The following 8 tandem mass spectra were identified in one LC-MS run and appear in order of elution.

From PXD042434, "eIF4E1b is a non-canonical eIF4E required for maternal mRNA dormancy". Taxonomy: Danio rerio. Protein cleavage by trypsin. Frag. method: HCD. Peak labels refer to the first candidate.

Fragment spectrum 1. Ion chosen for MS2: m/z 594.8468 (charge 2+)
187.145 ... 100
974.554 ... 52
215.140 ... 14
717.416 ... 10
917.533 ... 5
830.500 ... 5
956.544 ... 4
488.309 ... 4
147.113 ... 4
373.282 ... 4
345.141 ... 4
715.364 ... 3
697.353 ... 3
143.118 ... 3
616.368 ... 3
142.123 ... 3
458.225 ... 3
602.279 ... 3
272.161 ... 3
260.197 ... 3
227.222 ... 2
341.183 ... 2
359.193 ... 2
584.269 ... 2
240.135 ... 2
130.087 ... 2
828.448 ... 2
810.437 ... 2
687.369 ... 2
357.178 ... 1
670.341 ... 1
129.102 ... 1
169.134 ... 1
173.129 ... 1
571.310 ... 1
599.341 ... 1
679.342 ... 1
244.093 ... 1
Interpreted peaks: {"a2": 187.145, "y9": 974.554, "b2": 215.140, "y6": 717.416, "y8": 917.533, "y7": 830.500, "y9-H2O": 956.544, "y4": 488.309, "y1": 147.113, "y3": 373.282, "int. TQD": 345.141, "y5": 616.368, "int. LTQD": 458.225, "b3": 272.161, "y2": 260.197, "b4-H2O": 341.183, "b4": 359.193, "y1-NH3": 130.087, "int. QDL": 357.178, "y1-H2O": 129.102, "y5-NH3": 599.341, "int. QD": 244.093}
Assignment: TIGSLTQDLLK
Reliability: 0.99
Competing matches: -
Share of listed intensity explained: 87%
From protein: Caprin-2 (caprin2, Q5RJ80)
Position in protein: 124-134

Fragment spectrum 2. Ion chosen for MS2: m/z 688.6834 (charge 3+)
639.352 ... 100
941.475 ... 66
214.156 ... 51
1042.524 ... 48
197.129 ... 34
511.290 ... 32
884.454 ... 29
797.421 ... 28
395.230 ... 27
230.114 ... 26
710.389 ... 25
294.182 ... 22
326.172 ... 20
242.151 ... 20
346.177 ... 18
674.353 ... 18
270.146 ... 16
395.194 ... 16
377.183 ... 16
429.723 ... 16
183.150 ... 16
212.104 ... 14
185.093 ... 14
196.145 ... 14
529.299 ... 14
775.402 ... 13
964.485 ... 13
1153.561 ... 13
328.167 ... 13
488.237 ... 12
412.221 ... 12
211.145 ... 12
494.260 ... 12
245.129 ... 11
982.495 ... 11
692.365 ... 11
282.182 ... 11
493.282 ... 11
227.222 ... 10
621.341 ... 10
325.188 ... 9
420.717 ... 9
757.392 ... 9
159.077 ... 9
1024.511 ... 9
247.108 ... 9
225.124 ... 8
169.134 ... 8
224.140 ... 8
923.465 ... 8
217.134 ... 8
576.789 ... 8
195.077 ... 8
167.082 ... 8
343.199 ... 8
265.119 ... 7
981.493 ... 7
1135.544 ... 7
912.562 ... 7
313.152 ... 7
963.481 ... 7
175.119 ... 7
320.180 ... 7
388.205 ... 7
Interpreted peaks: {"y5": 639.352, "y9": 941.475, "a2": 214.156, "y10": 1042.524, "b5-H2O": 511.290, "y8": 884.454, "y7": 797.421, "y3": 395.230, "int. TQ": 230.114, "y6": 710.389, "y2": 294.182, "b3-NH3": 326.172, "b2": 242.151, "int. PFT": 346.177, "b6-H2O": 674.353, "int. TQ-H2O": 212.104, "b5": 529.299, "b7-H2O": 775.402, "y11-NH3": 1153.561, "int. PFT-H2O": 328.167, "b4-H2O": 412.221, "int. PF": 245.129, "b6": 692.365, "y5-H2O": 621.341, "b3-H2O": 325.188, "int. TG": 159.077, "y10-H2O": 1024.511, "int. YT-H2O": 247.108, "b2-NH3": 225.124, "b2-H2O": 224.140, "y9-H2O": 923.465, "int. PF-CO": 217.134, "y11-H2O 2+": 576.789, "b3": 343.199, "int. YT": 265.119, "y5 2+": 320.180}
Assignment: QITSVYTTQTGSSAPFTFK
Reliability: 0.99
Competing matches: -
Share of listed intensity explained: 69%
From protein: LOW QUALITY PROTEIN: uncharacterized protein (LOC100332822, A0A8M9PTZ5)
Position in protein: 578-596

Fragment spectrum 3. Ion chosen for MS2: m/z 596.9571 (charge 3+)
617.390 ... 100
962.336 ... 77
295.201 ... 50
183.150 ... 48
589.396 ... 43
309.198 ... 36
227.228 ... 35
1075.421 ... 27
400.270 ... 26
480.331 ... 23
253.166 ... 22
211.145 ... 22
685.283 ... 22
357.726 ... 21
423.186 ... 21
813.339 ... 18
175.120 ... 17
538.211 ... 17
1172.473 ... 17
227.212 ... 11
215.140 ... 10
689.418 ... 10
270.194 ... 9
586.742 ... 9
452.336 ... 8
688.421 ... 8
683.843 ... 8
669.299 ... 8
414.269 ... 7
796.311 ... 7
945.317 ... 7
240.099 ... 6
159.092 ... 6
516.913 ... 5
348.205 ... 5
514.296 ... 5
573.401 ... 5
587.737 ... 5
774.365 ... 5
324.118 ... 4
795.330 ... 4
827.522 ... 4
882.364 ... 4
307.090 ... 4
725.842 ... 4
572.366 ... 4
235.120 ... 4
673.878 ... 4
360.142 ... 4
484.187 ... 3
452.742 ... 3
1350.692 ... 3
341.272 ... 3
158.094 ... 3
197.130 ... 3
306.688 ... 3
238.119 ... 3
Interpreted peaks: {"b5": 617.390, "y7": 962.336, "int. PL-CO": 183.150, "a5": 589.396, "b5 2+": 309.198, "y8": 1075.421, "b4": 480.331, "b2-NH3": 253.166, "int. PL": 211.145, "y5": 685.283, "b6 2+": 357.726, "y3": 423.186, "y6": 813.339, "y1": 175.120, "y4": 538.211, "y9": 1172.473, "b2": 270.194, "y9 2+": 586.742, "a4": 452.336, "b11 2+": 683.843, "b7 2+": 414.269, "y6-NH3": 796.311, "y7-NH3": 945.317, "int. PLH": 348.205, "y2": 324.118, "y6-H2O": 795.330, "b7": 827.522, "y2-NH3": 307.090, "int. HP": 235.120, "int. PLC[+45.9877]": 360.142, "y1-NH3": 158.094}
Assignment: IRPLHPLC[+45.9877]QFDVC[+45.9877]R
Reliability: 0.90
Competing matches: -
From protein: Zinc finger CCCH-type-containing 7Bb (zc3h7bb, E7F4T4)
Position in protein: 619-632

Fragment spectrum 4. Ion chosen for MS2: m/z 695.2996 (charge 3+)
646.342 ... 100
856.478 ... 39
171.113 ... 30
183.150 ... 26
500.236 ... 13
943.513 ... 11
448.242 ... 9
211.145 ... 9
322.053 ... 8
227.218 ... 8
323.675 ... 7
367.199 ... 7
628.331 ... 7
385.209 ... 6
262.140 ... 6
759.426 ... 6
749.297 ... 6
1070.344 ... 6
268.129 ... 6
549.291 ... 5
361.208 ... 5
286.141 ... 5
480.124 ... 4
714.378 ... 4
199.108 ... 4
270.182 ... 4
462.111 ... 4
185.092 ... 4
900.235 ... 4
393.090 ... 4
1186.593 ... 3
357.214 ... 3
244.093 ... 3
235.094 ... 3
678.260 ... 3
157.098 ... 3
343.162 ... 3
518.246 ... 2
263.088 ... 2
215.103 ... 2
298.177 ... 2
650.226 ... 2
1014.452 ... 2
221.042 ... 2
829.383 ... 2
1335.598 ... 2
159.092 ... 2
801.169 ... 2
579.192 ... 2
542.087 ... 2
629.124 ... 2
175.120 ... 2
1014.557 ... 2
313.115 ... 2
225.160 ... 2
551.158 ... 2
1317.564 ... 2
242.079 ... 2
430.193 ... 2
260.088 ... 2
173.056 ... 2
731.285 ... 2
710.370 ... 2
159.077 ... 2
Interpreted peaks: {"y6": 646.342, "y8": 856.478, "b2": 171.113, "int. PI-CO": 183.150, "int. PTSVD": 500.236, "y9": 943.513, "y4": 448.242, "int. PI": 211.145, "int. C[+45.9877]GD": 322.053, "y6 2+": 323.675, "b4-H2O": 367.199, "y6-H2O": 628.331, "b4": 385.209, "y2": 262.140, "y7": 759.426, "b8": 749.297, "b11": 1070.344, "int. PTS-H2O": 268.129, "y5": 549.291, "y3": 361.208, "int. PTS": 286.141, "int. PT": 199.108, "b3": 270.182, "int. SP": 185.092, "int. AC[+45.9877]GD": 393.090, "y12": 1186.593, "a4": 357.214, "int. GDA": 244.093, "b7": 678.260, "int. SP-CO": 157.098, "int. VD": 215.103, "int. SPI": 298.177, "int. C[+45.9877]A": 221.042, "y13": 1335.598, "y10": 1014.557, "int. DGS-H2O": 242.079, "int. DGS": 260.088, "int. DG": 173.056, "b8-H2O": 731.285, "int. AS": 159.077}
Assignment: AVVDGSC[+45.9877]AC[+45.9877]GDASPIPTSVDK
Reliability: 0.90
Competing matches: -
From protein: inorganic diphosphatase (ppa1b, Q568N9)
Position in protein: 264-284

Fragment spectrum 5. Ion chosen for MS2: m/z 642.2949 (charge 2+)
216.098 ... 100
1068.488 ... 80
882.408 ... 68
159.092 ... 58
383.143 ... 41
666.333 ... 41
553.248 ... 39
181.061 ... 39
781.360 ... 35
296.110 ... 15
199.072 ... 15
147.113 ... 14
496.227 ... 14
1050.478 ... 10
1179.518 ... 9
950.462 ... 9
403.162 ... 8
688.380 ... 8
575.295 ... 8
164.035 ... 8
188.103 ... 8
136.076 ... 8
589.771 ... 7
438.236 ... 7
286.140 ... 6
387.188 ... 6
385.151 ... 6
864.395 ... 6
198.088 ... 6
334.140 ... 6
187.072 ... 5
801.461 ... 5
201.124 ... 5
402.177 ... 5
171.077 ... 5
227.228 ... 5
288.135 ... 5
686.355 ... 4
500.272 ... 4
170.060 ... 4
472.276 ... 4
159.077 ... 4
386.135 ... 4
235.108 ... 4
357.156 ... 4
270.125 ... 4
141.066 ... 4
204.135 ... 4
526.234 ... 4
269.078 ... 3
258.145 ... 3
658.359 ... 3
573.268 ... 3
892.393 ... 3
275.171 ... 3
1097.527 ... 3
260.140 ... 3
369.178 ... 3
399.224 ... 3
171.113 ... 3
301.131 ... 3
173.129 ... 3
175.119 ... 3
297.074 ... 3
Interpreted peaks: {"b2": 216.098, "y9": 1068.488, "y8": 882.408, "immonium W": 159.092, "y3": 383.143, "y6": 666.333, "y5": 553.248, "y7": 781.360, "y2": 296.110, "b2-NH3": 199.072, "y1": 147.113, "y4": 496.227, "y9-H2O": 1050.478, "y10-NH3": 1179.518, "int. WTD": 403.162, "a2": 188.103, "y10-H2O 2+": 589.771, "int. DLG": 286.140, "int. TDLG": 387.188, "b3-NH3": 385.151, "y8-H2O": 864.395, "b2-H2O": 198.088, "int. LS": 201.124, "b3": 402.177, "int. WT": 288.135, "int. WT-H2O": 270.125, "y9-NH3 2+": 526.234, "int. GLS": 258.145, "int. WT-CO": 260.140, "int. DLGL": 399.224, "int. LG": 171.113, "int. LS-CO": 173.129}
Assignment: SQWTDLGLSC[+45.9877]K
Reliability: 0.90
Competing matches: -
From protein: Regulator of complement activation group 2 gene 1 isoform X1 (rca2.1, A0A8M2B906)
Position in protein: 78-88

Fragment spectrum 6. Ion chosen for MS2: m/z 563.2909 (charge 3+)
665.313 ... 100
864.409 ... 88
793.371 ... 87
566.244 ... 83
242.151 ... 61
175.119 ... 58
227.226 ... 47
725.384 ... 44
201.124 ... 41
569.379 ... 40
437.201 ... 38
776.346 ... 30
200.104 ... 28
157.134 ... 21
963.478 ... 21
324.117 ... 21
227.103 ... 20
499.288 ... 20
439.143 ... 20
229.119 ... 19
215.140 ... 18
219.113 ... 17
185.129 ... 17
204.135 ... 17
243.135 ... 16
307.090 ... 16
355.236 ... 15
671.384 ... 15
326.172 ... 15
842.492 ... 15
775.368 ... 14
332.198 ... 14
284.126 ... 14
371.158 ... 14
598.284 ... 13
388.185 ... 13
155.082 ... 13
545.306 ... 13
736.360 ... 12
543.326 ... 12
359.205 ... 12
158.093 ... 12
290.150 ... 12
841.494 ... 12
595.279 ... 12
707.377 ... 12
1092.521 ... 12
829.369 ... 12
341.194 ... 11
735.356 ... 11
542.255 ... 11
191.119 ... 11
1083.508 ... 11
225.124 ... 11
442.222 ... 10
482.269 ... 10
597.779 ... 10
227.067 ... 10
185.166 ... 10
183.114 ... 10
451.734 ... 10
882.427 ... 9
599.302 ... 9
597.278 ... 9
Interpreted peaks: {"y5": 665.313, "y7": 864.409, "y6": 793.371, "y4": 566.244, "b2": 242.151, "y1": 175.119, "b7": 725.384, "int. LS": 201.124, "y3": 437.201, "y6-NH3": 776.346, "int. AQ": 200.104, "y8": 963.478, "y2": 324.117, "int. PE": 227.103, "b5": 499.288, "int. EV": 229.119, "int. EL-CO": 215.140, "int. EL": 243.135, "y2-NH3": 307.090, "b3": 355.236, "int. PEV": 326.172, "y6-H2O": 775.368, "int. GPE": 284.126, "int. SGPE": 371.158, "y6-H2O 2+": 388.185, "int. GP": 155.082, "y1-NH3": 158.093, "b7-H2O": 707.377, "y9": 1092.521, "b2-NH3": 225.124, "int. LS-H2O": 183.114}
Assignment: LQLSGPEVAQVELC[+45.9877]R
Reliability: 0.90
Competing matches: -
From protein: Uncharacterized protein wu:fi34b01 (wu:fi34b01, A0A8M1PUL9)
Position in protein: 111-125
Probable co-eluting peptide: LAFAYLEDLQAEFHEQHGK, 4+, precursor 562.28. Ions: b2 185.129, y2 204.135, b3 332.198, y3 341.194, y6 735.356, y7 882.427

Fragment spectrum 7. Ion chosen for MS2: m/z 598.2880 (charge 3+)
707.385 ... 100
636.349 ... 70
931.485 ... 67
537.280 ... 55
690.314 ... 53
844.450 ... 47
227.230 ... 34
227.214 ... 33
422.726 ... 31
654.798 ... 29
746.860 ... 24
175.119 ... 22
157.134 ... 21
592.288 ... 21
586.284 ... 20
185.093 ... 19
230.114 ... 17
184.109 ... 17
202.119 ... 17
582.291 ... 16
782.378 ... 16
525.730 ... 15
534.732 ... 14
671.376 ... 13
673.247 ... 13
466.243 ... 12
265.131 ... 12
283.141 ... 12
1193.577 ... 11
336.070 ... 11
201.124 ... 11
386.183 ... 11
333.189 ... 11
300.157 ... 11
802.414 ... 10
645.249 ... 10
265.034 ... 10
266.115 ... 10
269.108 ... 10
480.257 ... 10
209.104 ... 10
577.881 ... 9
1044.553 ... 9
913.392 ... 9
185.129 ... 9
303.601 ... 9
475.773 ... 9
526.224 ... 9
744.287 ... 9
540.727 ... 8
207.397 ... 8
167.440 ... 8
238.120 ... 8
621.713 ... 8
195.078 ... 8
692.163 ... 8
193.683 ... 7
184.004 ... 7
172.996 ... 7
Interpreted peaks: {"y7": 707.385, "y6": 636.349, "y9": 931.485, "y5": 537.280, "y13 2+": 690.314, "y8": 844.450, "y8 2+": 422.726, "y12 2+": 654.798, "y14 2+": 746.860, "y1": 175.119, "int. AL-CO": 157.134, "precursor-H2O 3+": 592.288, "b2": 230.114, "a2": 202.119, "b6-H2O": 582.291, "y15 2+": 782.378, "b10-H2O 2+": 534.732, "y9 2+": 466.243, "b3-H2O": 283.141, "int. ADC[+45.9877]": 336.070, "int. LS": 201.124, "y3": 333.189, "int. LAD": 300.157, "int. DC[+45.9877]": 265.034, "y4": 480.257, "int. HA": 209.104, "y10": 1044.553, "int. AL": 185.129}
Assignment: QTALADC[+45.9877]LSHAVGFASR
Reliability: 0.90
Competing matches: -
From protein: Exportin-T (xpot, Q5SPJ8)
Position in protein: 644-660

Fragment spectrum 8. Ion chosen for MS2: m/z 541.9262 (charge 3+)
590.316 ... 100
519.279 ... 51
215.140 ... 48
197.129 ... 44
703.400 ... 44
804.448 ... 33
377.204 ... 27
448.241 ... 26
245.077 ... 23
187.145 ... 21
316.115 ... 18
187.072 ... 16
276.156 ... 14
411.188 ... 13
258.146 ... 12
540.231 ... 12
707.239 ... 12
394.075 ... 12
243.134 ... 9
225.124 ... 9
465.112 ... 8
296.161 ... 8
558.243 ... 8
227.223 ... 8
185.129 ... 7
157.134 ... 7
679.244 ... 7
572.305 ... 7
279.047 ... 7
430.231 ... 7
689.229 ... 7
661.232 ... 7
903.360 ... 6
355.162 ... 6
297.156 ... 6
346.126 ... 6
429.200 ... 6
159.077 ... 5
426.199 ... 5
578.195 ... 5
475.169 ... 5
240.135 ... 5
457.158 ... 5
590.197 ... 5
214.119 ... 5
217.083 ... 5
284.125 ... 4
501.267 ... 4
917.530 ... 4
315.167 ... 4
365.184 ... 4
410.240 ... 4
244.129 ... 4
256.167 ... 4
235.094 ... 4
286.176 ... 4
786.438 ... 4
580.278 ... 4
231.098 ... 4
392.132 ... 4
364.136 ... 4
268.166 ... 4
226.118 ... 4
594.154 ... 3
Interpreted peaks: {"y6": 590.316, "y5": 519.279, "a2": 215.140, "y7": 703.400, "y8": 804.448, "y3": 377.204, "y4": 448.241, "int. DE": 245.077, "int. ADE": 316.115, "int. AD": 187.072, "y2": 276.156, "b4-H2O": 411.188, "y2-H2O": 258.146, "b5-H2O": 540.231, "b6": 707.239, "int. DEC[+45.9877]": 394.075, "b2": 243.134, "b2-H2O": 225.124, "int. ADEC[+45.9877]": 465.112, "b3-H2O": 296.161, "b5": 558.243, "int. IA": 185.129, "int. IA-CO": 157.134, "a6": 679.244, "y6-H2O": 572.305, "int. EC[+45.9877]": 279.047, "y4-H2O": 430.231, "b6-H2O": 689.229, "b8-H2O": 903.360, "int. C[+45.9877]LT-H2O": 346.126, "b4": 429.200, "int. AD-CO": 159.077, "int. AAA": 214.119, "int. DE-CO": 217.083, "y5-H2O": 501.267, "y9": 917.530, "int. AAAT": 315.167, "int. AAT": 244.129, "int. LAA": 256.167, "a3": 286.176, "y8-H2O": 786.438, "int. TE": 231.098, "int. EC[+45.9877]L": 392.132, "int. C[+45.9877]LT": 364.136, "int. AAT-H2O": 226.118}
Assignment: EIADEC[+45.9877]LTLAAATEK
Reliability: 0.90
Competing matches: -
From protein: Uncharacterized protein LOC553299 (im:7160392, F1QY25)
Position in protein: 142-156